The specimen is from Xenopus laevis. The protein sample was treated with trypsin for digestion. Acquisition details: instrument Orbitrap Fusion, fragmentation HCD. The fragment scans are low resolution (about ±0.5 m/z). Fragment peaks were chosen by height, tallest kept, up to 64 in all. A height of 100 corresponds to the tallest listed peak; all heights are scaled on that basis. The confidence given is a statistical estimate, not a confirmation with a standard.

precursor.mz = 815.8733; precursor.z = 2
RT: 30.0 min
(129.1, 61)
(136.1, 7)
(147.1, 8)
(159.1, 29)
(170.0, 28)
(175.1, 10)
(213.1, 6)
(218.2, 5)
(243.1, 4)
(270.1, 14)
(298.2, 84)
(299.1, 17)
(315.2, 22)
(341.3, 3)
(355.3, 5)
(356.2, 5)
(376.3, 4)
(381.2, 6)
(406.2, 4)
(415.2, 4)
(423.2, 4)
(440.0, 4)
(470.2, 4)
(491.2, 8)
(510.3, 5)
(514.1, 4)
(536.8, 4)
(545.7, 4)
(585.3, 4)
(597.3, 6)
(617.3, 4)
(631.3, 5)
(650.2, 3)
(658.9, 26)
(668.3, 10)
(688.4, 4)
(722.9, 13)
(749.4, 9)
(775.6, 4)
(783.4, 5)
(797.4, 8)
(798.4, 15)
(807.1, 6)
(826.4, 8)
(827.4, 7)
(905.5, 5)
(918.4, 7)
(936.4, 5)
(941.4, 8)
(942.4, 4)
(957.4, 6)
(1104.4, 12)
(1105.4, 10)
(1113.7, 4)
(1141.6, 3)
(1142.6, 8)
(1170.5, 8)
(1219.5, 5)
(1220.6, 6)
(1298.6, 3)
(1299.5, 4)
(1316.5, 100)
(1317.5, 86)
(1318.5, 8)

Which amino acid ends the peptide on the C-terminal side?
K (lysine).

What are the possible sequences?
1. WKPDYDSAASEYAK (prob. 99%)

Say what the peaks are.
{"y1": 147.1, "y2": 218.2, "y3": 381.2, "y5": 597.3, "y6": 668.3, "y8": 826.4, "y9": 941.4, "y11": 1219.5, "y12": 1316.5, "y12++": 658.9, "y13++": 722.9, "b2": 315.2, "y1-H2O": 129.1, "y12-H2O": 1298.6, "y12-NH3": 1299.5, "b2-NH3": 298.2, "y10 or b10-NH3": 1104.4, "p-H2O++": 807.1, "immonium Y": 136.1, "y9 iso1": 942.4, "y12 iso1": 1317.5}

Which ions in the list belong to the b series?
b2.